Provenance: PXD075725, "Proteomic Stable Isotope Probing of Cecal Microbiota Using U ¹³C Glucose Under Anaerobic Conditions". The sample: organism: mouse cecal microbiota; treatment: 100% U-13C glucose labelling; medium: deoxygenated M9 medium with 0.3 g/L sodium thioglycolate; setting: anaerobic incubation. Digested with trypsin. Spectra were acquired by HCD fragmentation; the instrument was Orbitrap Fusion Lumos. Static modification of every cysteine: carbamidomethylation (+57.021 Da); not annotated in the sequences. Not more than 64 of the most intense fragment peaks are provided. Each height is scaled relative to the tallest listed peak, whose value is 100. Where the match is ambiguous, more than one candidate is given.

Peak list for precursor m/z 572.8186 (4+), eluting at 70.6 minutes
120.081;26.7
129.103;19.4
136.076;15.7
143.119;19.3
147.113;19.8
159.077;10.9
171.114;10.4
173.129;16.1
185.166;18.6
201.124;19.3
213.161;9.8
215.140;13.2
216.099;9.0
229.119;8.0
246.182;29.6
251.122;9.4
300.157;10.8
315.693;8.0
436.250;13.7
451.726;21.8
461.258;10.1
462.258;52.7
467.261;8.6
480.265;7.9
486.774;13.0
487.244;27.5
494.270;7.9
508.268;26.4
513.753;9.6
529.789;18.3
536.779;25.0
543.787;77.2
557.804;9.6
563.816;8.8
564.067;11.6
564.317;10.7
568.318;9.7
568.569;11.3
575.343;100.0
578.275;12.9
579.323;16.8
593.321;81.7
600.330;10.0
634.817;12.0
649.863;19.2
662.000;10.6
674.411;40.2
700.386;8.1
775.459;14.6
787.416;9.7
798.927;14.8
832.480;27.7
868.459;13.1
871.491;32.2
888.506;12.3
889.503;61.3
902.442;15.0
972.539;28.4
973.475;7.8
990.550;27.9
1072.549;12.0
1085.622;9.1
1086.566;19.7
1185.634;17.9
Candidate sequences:
1. RKEMLEDIAVLTGGTVISEVK (99%)
Modifications: none
Formula: C99H174N26O33S
Mass error: -0.2 ppm
Intensity explained: 76%
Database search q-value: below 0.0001
What each peak is: y5 at 575.343; b10^2 at 593.321; b9^2 at 543.787; y9 at 889.503; y4 at 462.258; y6 at 674.411; y9-H2O at 871.491; y2 at 246.182; y10-H2O at 972.539; y10 at 990.550; y8 at 832.480; b8^2 at 508.268; b7^2 at 451.726; y1 at 147.113; b9 at 1086.566; y1-H2O at 129.103; int(TV) at 201.124; int(AV-CO) at 143.119; b11^2 at 649.863; int(VL-CO) at 185.166; b10 at 1185.634; int(TV-CO) at 173.129; b7 at 902.442; b15-H2O^2 at 798.927; y7 at 775.459; y9-H2O^2 at 436.250; int(LT) at 215.140; y10-H2O^2 at 486.774; prec-NH3^4 at 568.569; int(TG) at 159.077; int(DIA) at 300.157; int(AV) at 171.114; int(VL) at 213.161; b6 at 787.416; prec-H2O^4 at 568.318; y11-H2O at 1085.622; int(TGG) at 216.099; b12^3 at 467.261; b12^2 at 700.386; int(DI) at 229.119